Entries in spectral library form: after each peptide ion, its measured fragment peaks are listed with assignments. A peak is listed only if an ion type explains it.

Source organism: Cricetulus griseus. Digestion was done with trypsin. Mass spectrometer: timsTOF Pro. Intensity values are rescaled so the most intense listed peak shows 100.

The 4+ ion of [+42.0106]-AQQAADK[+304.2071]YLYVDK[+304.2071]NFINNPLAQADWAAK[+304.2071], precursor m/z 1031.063
101.070 | 7 <imm Q>
114.055 | 24 <b1>
136.077 | 14 <imm Y>
159.093 | 68 <imm W>
242.113 | 7 <b2>
370.176 | 6 <b3>
410.239 | 14 <internal-PLAQ>
441.211 | 14 <b4>
451.318 | 37 <y1>
481.279 | 6 <internal-PLAQA>
522.358 | 85 <y2>
593.393 | 100 <y3>
596.300 | 13 <internal-PLAQAD>
619.370 | 9 <internal-ADK[+304.2071]>
690.412 | 15 <internal-AADK[+304.2071]>
779.472 | 68 <y4>
894.497 | 71 <y5>
965.536 | 31 <y6>
1059.572 | 31 <b7>
1073.096 | 14 <b13^2>
1093.598 | 10 <y7>
1164.640 | 10 <y8>
1222.649 | 41 <b8>
1335.716 | 25 <b9>
1374.772 | 19 <y10>
2259.214 | 20 <b14>
2519.384 | 63 <b16>
2940.563 | 15 <b20-NH3>
2957.608 | 10 <b20>
Estimated confidence: 99%

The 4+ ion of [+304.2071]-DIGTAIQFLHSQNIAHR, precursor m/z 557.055
110.072 | 100 <imm H>
120.082 | 40 <imm F>
158.093 | 8 <y1-NH3>
175.120 | 18 <y1>
216.098 | 6 <internal-SQ>
383.213 | 5 <y3>
420.242 | 38 <b1>
467.201 | 4 <internal-HSQN>
505.326 | 4 <a2>
533.323 | 14 <b2>
590.347 | 23 <b3>
593.319 | 3 <y5-NH3>
610.342 | 6 <y5>
663.402 | 5 <a4>
673.380 | 17 <b4-H2O>
691.388 | 15 <b4>
734.434 | 6 <a5>
738.399 | 11 <y6>
744.418 | 6 <b11^2>
762.438 | 11 <b5>
808.405 | 5 <y7-NH3>
825.429 | 42 <y7>
945.467 | 4 <y8-NH3>
962.489 | 27 <y8>
1075.577 | 5 <y9>
1222.653 | 8 <y10>
Estimated confidence: 99%